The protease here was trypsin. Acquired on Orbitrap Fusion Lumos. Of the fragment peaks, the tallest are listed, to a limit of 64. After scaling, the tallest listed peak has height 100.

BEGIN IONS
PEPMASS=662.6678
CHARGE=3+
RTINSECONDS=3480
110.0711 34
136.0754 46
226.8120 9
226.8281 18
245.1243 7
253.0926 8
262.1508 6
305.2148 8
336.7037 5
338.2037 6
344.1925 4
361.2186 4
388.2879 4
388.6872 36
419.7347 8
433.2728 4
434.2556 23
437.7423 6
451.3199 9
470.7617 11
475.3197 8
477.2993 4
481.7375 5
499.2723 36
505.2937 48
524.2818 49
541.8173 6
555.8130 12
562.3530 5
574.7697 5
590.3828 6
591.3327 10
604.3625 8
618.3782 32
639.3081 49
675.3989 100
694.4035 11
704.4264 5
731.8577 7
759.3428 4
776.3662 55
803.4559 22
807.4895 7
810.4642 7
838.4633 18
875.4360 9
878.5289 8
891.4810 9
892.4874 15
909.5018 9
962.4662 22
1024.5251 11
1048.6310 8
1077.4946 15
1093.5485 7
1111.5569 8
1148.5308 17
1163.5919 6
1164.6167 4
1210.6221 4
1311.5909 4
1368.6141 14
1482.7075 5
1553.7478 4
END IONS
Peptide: [TMTpro]-EAIGYADSVHDYVSR (prob. 99%)
Chemical formula: C81[13C]7H133N21[15N]2O29 | Error: +0.0 ppm | Backbone bonds with an ion: 13 of 14 | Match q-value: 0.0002 | Neutral mass: 1984.982 Da
Marked peaks: 262.1508 -> y2 +SR, 361.2186 -> y3 +V, 524.2818 -> y4 +Y, 639.3081 -> y5 +D, 776.3662 -> y6 +H, 388.6872 -> y6^2+, 875.4360 -> y7 +V, 962.4662 -> y8 +S, 481.7375 -> y8^2+, 1077.4946 -> y9 +D, 1148.5308 -> y10 +A, 574.7697 -> y10^2+, 1311.5909 -> y11 +Y, 1368.6141 -> y12 +G, 434.2556 -> b1 +[TMTpro]-E, 505.2937 -> b2 +A, 618.3782 -> b3 +I, 675.3989 -> b4 +G, 838.4633 -> b5 +Y, 909.5018 -> b6 +A, 1024.5251 -> b7 +D, 1111.5569 -> b8 +S, 1210.6221 -> b9 +V, 731.8577 -> b11^2+ +HD, 245.1243 -> y2-NH3, 344.1925 -> y3-NH3, 759.3428 -> y6-NH3, 891.4810 -> b6-H2O, 1093.5485 -> b8-H2O, 477.2993 -> a2, 590.3828 -> a3, 810.4642 -> a5, 253.0926 -> HD internal, 110.0711 -> Imm-H, 136.0754 -> Imm-Y, 305.2148 -> cleaved tag
Probably co-isolated: [TMTpro]-DALAQHGIALNEK[TMTpro], charge 3, m/z 663.39; its peaks: 451.3199 -> y1, 604.3625 -> b3, 694.4035 -> y3, 803.4559 -> b5, 807.4895 -> y4, 878.5289 -> y5, 1048.6310 -> y7